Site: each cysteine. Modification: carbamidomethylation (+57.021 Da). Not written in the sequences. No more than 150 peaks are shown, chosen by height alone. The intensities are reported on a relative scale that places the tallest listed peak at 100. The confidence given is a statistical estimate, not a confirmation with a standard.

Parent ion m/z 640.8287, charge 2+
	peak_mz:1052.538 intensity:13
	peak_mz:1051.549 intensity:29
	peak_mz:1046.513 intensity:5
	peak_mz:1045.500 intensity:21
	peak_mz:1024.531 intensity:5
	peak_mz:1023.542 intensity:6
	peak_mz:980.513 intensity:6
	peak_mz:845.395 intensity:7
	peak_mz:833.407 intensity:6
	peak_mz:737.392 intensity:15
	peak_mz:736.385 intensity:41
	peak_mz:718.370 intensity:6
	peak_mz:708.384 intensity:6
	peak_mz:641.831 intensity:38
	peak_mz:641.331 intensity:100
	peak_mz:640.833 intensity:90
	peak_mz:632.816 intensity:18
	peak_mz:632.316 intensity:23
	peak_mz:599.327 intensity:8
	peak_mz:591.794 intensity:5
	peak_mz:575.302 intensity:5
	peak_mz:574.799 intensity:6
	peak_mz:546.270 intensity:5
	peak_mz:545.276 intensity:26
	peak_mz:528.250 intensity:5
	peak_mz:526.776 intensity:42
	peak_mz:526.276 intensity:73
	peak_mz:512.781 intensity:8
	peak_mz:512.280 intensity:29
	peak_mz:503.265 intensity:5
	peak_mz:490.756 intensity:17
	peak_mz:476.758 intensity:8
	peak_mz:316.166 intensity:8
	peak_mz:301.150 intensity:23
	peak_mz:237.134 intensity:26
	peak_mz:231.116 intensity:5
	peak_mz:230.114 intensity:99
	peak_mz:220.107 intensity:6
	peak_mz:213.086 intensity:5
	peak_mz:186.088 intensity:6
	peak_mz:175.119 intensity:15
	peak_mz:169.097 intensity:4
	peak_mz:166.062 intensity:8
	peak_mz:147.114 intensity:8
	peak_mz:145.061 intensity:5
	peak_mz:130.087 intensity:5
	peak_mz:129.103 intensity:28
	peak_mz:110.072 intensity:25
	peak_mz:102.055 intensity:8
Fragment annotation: y2 230.114; y3 301.150; y5 545.276; b5 599.327; b6 736.385; b8 980.513; b8(2+) 490.756; b9 1051.549; b9(2+) 526.276; b10(2+) 574.799; y2-17 213.086; y5-17 528.250; b6-18 718.370; p-17(2+) 632.316; p(2+) 640.833; int(AP) 169.097; int(PFA) 316.166; imm. E 102.055; imm. H 110.072; y2 isotope 231.116; b9(2+) isotope 526.776; b10(2+) isotope 575.302; p-17(2+) isotope 632.816; p(2+) isotope 641.331; p(2+) 2nd isotope 641.831; b6 isotope 737.392
Ranking: {"RNEAKHPFAPN": 0.95}
PTMs: none
Molecular formula: C56H85N19O16
Calculated monoisotopic mass: 1279.6422 Da
Error: +0.5 ppm
Share of listed intensity explained: 75%
Backbone bonds with an ion: 5 of 10
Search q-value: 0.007
Protein: 5,6,7,8-tetrahydromethanopterin hydro-lyase (fae, A0A3G8M6D2)
Residues: 159-169
Precursor neutral mass: 1279.643 Da

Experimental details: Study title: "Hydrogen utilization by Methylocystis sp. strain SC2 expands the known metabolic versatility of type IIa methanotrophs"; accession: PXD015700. Species of origin: Methylocystis hydrogenophila. Experimental condition: strain: SC2; material: cells. Proteins were cut into peptides with trypsin. These spectra were measured on Q Exactive.